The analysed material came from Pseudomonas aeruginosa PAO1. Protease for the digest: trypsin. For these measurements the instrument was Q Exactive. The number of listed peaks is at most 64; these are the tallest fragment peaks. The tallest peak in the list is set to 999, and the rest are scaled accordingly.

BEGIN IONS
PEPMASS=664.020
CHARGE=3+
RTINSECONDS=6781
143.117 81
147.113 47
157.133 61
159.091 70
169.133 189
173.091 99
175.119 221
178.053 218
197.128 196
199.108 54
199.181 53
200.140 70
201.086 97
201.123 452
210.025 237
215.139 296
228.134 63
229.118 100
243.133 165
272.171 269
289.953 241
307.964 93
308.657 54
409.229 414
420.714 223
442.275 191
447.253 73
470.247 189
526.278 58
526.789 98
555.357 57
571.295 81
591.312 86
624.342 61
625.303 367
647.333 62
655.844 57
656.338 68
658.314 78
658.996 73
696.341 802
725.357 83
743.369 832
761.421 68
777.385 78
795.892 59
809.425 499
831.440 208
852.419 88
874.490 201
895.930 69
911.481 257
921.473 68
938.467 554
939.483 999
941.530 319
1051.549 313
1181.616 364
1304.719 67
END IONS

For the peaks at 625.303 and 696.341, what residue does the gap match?
A gap of 71.038 fits alanine (A), residue mass 71.037.

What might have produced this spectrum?
ERLGDTAPVLELATDHPR
ID confidence: 99%

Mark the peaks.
{"175.119": "y1", "272.171": "y2", "409.229": "y3", "625.303": "y5", "696.341": "y6", "809.425": "y7", "938.467": "y8", "1051.549": "y9", "526.278": "y9++", "624.342": "y11++", "743.369": "b7", "420.714": "b8++", "939.483": "b9", "470.247": "b9++", "526.789": "b10++", "1181.616": "b11", "591.312": "b11++", "725.357": "b7-H2O", "921.473": "b9-H2O", "169.133": "int PV-CO", "173.091": "int TA", "197.128": "int PV", "215.139": "int LE-CO", "243.133": "int LE"}

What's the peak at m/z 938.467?
That peak, m/z 938.467, is y8: the last 8 residues (ELATDHPR), charge 1+.